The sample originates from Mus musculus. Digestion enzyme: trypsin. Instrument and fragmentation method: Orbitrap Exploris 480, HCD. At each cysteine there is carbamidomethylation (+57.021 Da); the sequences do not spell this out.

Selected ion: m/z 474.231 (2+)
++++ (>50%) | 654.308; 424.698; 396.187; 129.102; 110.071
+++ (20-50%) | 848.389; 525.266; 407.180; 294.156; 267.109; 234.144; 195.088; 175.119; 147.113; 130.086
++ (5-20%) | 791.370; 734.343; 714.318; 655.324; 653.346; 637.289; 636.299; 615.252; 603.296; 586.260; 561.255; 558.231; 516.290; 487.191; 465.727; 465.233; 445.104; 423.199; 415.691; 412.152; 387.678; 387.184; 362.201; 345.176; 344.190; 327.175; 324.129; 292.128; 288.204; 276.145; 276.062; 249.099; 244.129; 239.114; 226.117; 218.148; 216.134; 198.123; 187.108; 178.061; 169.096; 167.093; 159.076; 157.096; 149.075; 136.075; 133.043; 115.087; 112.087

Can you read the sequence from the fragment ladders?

Precursor at m/z 474.231 and 2+, hence neutral mass 946.447 Da.

Starting from water plus a proton (19.018), the y series reads from the C-terminus:
y1 147.113: +128.095 = K
y2 234.144: +87.031 = S
y3 362.201: +128.057 = Q
y4 525.266: +163.065 = Y
y5 654.308: +129.042 = E
y6 791.370: +137.062 = H
y7 848.389: +57.019 = G
End of the y ladder to MH+: 99.07 = V

The b series is read from the N-terminus and starts from a proton (1.007):
b? 157.096: +156.089 = a gap that may be R, or G + V (this step gives no order)
b? 294.156: +137.060 = H
b? 423.199: +129.043 = E
b? 586.260: +163.061 = Y
b? 714.318: +128.058 = Q
Last b ion to whole peptide (MH+, less water): 215.13 = a gap that may be K + S (this step gives no order)

The peptide in the match is VGHEYQSK, at 946.451 Da by calculation.

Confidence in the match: 99%
Explained peaks: 147.113 -> y1 | 234.144 -> y2 | 362.201 -> y3 | 525.266 -> y4 | 654.308 -> y5 | 791.370 -> y6 | 396.187 -> y6 2+ | 848.389 -> y7 | 424.698 -> y7 2+ | 157.096 -> b2 | 294.156 -> b3 | 423.199 -> b4 | 586.260 -> b5 | 714.318 -> b6 | 130.086 -> y1-NH3 | 216.134 -> y2-H2O | 344.190 -> y3-H2O | 345.176 -> y3-NH3 | 636.299 -> y5-H2O | 387.184 -> y6-H2O 2+ | 387.678 -> y6-NH3 2+ | 415.691 -> y7-H2O 2+ | 276.145 -> b3-H2O | 129.102 -> a2 | 167.093 -> GH-CO internal | 195.088 -> GH internal | 239.114 -> HE-CO internal | 249.099 -> HE-H2O internal | 267.109 -> HE internal | 292.128 -> YQ internal | 324.129 -> GHE internal | 487.191 -> GHEY internal | 558.231 -> HEYQ internal | 110.071 -> imm H | 136.075 -> imm Y